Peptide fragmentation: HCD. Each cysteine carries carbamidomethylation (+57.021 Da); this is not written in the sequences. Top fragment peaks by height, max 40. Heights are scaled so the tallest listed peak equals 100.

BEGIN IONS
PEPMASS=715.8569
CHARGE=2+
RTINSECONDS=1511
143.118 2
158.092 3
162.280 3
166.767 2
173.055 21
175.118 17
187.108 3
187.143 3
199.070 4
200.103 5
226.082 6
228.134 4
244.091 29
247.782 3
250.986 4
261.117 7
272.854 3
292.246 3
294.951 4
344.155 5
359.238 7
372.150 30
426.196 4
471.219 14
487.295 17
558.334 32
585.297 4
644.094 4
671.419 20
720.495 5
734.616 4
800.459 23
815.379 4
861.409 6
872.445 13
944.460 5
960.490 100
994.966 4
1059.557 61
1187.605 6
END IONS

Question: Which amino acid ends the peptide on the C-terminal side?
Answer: That is arginine (R).

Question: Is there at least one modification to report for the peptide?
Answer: None to report.

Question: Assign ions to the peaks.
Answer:
y1	175.118
y3	359.238
y4	487.295
y5	558.334
y6	671.419
y7	800.459
y8	960.490
y9	1059.557
y10	1187.605
b2	173.055
b3	244.091
b4	372.150
b5	471.219
y1-NH3	158.092
b3-H2O	226.082
a4	344.155
int(AQ)	200.103
int(QV)	228.134

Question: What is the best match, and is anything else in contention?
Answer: DGAQVCELAQALR
Confidence in the match: high, 99%

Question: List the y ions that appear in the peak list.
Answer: y1, y3, y4, y5, y6, y7, y8, y9 and y10.

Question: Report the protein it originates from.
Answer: Proto-oncogene vav (VAV1, P15498), residues 26 to 38.

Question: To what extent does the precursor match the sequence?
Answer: That is an error of +0.6 ppm, since the calculated m/z is 715.8565.

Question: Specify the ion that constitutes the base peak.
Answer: m/z 960.490 is y8: the last 8 residues (CELAQALR), charge 1+.